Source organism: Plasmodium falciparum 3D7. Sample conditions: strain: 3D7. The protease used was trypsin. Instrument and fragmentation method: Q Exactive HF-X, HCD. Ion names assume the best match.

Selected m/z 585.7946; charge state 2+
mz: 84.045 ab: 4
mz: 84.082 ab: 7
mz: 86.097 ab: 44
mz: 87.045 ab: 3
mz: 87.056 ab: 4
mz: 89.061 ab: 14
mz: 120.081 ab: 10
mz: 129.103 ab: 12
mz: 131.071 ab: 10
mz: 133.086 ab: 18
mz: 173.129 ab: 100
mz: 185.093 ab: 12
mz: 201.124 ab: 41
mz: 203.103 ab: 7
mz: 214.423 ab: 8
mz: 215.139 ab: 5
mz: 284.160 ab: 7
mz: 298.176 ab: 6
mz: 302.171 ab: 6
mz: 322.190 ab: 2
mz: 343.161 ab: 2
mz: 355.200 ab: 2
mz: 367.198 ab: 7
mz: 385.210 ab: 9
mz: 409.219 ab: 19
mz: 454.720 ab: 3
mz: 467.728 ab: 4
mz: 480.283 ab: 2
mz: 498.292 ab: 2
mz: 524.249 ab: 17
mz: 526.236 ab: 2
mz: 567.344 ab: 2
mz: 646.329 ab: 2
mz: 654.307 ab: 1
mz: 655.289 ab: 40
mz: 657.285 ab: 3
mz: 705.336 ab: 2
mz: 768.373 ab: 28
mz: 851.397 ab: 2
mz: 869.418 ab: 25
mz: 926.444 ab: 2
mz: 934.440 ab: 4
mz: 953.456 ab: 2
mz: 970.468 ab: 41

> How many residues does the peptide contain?
Number of residues: 10.

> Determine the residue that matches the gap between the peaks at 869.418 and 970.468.
A residue mass of 101.048, that of threonine (T), matches the observed gap of 101.050.

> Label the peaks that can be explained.
imm(L/I) 86.097; imm(F) 120.081; a2 173.129; int TT-H2O 185.093; b2 201.124; int TT 203.103; int LT 215.139; b3-H2O 284.160; b3 302.171; y2 322.190; b4-H2O 385.210; y3 409.219; b5-H2O 498.292; y4 524.249; y5 655.289; y6 768.373; y7 869.418; y8 970.468

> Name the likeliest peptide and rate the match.
SLTTLMDSFR (prob. 0.99)

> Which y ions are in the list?
y2, y3, y4, y5, y6, y7 and y8.

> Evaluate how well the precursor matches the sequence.
Error in ppm: -0.4 (calculated m/z 585.7948).